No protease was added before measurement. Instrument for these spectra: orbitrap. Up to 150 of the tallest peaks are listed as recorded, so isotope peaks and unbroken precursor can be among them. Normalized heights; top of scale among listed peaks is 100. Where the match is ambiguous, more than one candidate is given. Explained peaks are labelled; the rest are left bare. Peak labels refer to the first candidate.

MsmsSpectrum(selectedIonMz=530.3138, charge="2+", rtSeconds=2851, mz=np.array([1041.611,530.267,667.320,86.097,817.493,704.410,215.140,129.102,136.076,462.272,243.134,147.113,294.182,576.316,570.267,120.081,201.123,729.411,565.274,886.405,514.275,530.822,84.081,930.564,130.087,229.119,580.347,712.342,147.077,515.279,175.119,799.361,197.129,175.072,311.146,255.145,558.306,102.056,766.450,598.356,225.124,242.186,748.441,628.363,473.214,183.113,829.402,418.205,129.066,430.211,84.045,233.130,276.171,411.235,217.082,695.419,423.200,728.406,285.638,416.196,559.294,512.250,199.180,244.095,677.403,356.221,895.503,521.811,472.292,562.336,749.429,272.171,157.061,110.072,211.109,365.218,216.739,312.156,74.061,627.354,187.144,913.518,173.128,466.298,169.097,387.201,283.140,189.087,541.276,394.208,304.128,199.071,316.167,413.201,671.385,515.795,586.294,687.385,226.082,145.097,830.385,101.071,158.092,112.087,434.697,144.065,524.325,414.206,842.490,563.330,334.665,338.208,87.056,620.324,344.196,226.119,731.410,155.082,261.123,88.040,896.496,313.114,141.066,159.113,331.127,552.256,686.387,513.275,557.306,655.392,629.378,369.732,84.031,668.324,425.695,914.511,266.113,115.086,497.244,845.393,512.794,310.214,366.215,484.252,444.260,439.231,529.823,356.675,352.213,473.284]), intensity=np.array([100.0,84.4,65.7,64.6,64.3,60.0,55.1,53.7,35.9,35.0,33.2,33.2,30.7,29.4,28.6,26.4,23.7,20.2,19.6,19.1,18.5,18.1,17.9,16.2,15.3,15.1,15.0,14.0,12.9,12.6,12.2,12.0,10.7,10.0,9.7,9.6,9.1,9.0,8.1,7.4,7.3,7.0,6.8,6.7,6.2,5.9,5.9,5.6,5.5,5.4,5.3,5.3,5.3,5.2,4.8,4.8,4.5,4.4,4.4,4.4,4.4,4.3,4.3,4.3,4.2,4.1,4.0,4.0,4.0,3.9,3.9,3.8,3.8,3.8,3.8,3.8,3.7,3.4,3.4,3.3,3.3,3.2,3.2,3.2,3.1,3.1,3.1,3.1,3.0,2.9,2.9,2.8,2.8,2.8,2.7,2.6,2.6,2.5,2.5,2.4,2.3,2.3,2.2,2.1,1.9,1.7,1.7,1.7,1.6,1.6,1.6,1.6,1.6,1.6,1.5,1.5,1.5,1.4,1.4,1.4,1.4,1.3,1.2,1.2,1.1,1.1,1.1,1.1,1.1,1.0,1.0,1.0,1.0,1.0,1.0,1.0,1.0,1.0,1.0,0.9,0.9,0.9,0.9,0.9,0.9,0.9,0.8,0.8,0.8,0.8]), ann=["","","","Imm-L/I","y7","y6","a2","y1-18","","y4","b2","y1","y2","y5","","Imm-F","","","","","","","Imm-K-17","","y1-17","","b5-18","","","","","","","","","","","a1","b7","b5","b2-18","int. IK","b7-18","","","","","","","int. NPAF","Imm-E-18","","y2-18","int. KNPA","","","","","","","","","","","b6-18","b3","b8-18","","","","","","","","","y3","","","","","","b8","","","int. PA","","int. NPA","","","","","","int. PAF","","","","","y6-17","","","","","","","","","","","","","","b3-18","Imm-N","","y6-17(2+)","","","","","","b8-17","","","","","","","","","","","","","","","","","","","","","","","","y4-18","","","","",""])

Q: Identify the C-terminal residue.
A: That is lysine (K).

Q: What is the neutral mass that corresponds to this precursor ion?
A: By the relation M = (m/z − 1.00728) × 2, M is 1058.613 Da.

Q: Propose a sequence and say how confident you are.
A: ELIKNPAFK (99%)

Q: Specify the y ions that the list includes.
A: y1, y2, y3, y4, y5, y6 and y7.

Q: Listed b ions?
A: b2, b3, b5, b7 and b8.